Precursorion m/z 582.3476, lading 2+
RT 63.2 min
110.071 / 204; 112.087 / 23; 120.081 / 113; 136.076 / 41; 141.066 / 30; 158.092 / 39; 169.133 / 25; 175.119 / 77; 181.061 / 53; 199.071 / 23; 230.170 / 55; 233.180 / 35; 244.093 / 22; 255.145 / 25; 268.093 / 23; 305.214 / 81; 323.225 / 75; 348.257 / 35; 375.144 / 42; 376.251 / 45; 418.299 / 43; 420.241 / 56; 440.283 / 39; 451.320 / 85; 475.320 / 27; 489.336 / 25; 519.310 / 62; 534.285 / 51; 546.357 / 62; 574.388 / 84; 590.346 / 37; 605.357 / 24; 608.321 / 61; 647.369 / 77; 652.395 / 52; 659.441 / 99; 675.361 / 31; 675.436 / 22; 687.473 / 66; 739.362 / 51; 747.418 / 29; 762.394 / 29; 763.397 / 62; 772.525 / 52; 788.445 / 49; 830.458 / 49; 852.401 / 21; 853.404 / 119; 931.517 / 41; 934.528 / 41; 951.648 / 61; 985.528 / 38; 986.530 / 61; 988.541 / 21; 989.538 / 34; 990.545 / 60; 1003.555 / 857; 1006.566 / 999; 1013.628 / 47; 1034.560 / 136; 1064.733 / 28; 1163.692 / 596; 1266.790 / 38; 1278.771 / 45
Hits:
1. (tmtpro)-ALGLLC(cam)GR (prob. 0.90)
Mods: a TMTpro tag on the N-terminus and carbamidomethylation on C6
Elemental formula: C44[13C]7H91N13[15N]2O13S
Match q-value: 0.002
Protein: NPC intracellular cholesterol transporter 1 (Npc1, G3V7K5)
Protein's organism: Rattus norvegicus
Neutral mass: 1162.681 Da
Order not fixed by the main ion series: C6-G7
Peak labels: 112.087 = imm. R-17, 158.092 = y1-17, 175.119 = y1, 305.214 = tag ion, 348.257 = a1, 375.144 = y3-17, 376.251 = b1, 489.336 = b2, 546.357 = b3, 659.441 = b4, 675.361 = y6, 772.525 = b5, 788.445 = y7, 1163.692 = parent

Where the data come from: Sample origin: Rattus norvegicus. Experimental condition: material: hippocampus; time: aged (70 weeks old at start); tmt mix: ethanol gavage and water gavage rats; fraction: 18. Enzymatic digestion was performed using trypsin. Instrument used: Q Exactive HF.